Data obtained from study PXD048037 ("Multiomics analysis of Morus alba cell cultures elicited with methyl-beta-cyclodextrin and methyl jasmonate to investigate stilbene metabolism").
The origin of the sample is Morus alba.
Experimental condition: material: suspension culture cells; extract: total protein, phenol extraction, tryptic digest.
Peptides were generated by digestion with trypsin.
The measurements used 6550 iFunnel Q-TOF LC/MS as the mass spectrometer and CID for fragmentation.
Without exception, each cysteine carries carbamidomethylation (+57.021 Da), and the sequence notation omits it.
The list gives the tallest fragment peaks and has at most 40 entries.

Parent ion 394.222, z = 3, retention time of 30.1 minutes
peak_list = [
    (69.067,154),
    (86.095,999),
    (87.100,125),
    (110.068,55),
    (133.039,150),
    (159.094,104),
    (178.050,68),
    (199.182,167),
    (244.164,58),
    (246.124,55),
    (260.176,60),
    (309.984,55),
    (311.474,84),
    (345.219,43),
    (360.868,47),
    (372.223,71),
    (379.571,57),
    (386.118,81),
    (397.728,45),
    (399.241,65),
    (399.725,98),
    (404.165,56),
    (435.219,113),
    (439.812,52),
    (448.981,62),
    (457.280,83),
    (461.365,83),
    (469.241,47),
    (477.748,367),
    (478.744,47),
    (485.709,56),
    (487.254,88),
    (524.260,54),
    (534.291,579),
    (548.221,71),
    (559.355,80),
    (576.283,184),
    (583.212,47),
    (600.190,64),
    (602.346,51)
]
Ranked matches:
#1 ILCSHLGRPK 0.90
PTMs: only the fixed ones | Elemental formula: C51H89N17O13S | Monoisotopic mass: 1179.6546 Da | Matched intensity: 52% | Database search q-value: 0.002 | Neutral mass: 1179.644 Da | Peptide ends: one end was not made by the enzyme | Order not shown by the fragments: S4-L6, G7-R8, P9-K10
Marked peaks: 244.164 (y2) | 457.280 (y4) | 397.728 (y7 2+) | 477.748 (y8 2+) | 534.291 (y9 2+) | 469.241 (y8-NH3 2+) | 199.182 (a2) | 86.095 (L/I immonium) | 110.068 (H immonium) | 87.100 (L/I immonium M+1)